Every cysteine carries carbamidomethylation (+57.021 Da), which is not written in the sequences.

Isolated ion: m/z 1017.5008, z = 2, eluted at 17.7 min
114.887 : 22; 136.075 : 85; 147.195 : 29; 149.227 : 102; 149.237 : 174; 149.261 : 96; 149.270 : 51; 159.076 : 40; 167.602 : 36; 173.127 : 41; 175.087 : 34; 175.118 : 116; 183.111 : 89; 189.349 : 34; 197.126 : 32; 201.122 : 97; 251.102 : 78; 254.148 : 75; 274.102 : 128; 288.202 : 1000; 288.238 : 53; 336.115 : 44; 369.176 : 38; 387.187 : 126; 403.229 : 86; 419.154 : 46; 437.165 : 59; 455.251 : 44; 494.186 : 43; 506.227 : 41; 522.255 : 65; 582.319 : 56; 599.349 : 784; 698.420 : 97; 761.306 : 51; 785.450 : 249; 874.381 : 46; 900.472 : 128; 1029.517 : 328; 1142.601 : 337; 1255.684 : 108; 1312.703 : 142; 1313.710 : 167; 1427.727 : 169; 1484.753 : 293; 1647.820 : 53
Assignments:
- y1, 175.118
- y2, 288.202
- y3, 403.229
- y5, 599.349
- y6, 698.420
- y7, 785.450
- y8, 900.472
- y9, 1029.517
- y10, 1142.601
- y11, 1255.684
- y12, 1312.703
- y13, 1427.727
- y14, 1484.753
- y15, 1647.820
- b2, 201.122
- b4, 387.187
- y5-NH3, 582.319
- b2-H2O, 183.111
- b3-H2O, 254.148
- b4-H2O, 369.176
- b8-H2O, 761.306
- b9-H2O, 874.381
- a2, 173.127
- internal SA, 159.076
- internal VP, 197.126
- internal SAD, 274.102
- internal DYG, 336.115
- internal SADY, 437.165
- imm Y, 136.075
- y12 isotope, 1313.710
Top hit: LSADYGN[+0.9840]GLIEDSVPVDLR
P(correct): 0.99
Elemental formula: C88H140N22O33; Mass error: -4.1 ppm; Matched intensity: 84%; Cleavages seen: 15 of 18; Source protein: Archaeal Rqc2 homolog aRqcH (rqcH, A0A8T4H058); Taxon: Methanococcus maripaludis; Observed mass: 2032.987 Da

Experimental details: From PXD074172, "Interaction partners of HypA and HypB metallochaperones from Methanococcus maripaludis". The analysed material came from Methanococcus maripaludis. Sample details: material: Strep-Tactin affinity-purified protein complexes. enzyme=trypsin. The instrument in this experiment was Orbitrap Fusion Lumos.